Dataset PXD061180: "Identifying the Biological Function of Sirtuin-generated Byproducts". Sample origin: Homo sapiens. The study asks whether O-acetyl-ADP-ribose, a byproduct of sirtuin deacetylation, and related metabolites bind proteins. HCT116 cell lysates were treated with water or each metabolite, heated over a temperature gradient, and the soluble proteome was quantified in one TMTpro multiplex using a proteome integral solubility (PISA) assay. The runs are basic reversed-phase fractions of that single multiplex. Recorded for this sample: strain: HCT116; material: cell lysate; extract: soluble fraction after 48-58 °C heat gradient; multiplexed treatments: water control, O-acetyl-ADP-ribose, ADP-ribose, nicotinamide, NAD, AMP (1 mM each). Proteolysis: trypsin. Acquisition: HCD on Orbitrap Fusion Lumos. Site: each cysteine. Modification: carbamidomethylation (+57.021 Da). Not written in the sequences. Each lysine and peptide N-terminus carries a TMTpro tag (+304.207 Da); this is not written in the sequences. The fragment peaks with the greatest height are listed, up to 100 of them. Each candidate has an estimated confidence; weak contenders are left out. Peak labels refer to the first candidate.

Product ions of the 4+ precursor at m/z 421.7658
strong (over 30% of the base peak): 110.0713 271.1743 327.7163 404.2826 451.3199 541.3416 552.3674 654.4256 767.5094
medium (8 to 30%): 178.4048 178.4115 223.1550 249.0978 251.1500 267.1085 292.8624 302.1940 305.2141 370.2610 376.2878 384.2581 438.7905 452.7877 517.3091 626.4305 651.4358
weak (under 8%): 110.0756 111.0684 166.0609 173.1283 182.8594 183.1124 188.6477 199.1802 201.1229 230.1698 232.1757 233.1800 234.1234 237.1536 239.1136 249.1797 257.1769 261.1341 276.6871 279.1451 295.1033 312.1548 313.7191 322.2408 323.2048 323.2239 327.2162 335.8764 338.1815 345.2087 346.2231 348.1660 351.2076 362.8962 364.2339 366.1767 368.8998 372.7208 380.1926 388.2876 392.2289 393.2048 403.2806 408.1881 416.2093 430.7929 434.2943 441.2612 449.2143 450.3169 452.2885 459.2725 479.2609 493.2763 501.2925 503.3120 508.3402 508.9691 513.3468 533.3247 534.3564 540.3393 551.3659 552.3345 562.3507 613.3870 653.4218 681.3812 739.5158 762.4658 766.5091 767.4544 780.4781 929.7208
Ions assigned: y1 (451.3199) | y2 (552.3674) | y2^2 (276.6871) | y3 (651.4358) | y4 (780.4781) | y5^2 (459.2725) | b1 (404.2826) | b2 (541.3416) | b2^2 (271.1743) | b3 (654.4256) | b3^2 (327.7163) | b4 (767.5094) | b4^2 (384.2581) | b5^2 (452.7877) | b5^3 (302.1940) | b6^2 (517.3091) | b6^3 (345.2087) | y1-17 (434.2943) | y2-18 (534.3564) | y4-18 (762.4658) | a1 (376.2878) | a2 (513.3468) | a3 (626.4305) | a4 (739.5158) | int VT-28 (173.1283) | int VT-18 (183.1124) | int VT (201.1229) | int HL-28 (223.1550) | int HE-28 (239.1136) | int HE-18 (249.0978) | int HL (251.1500) | int HE (267.1085) | int HEV-18 (348.1660) | int HLI (364.2339) | int HEV (366.1767) | int IHE (380.1926) | int IHEV (479.2609) | int LIHE (493.2763) | int HLIH (501.2925) | immonium H (110.0713) | tag ion (305.2141)
Top candidate: VHLIHEVTK
Estimated probability: 0.99
Modified residues: only the fixed ones
Precursor error: +0.7 ppm
Explained intensity: 78%
Bonds covered: 8 of 8
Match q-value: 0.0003
From protein: Neutral alpha-glucosidase AB (GANAB, Q14697)
Residues: 76-84
Organism: Homo sapiens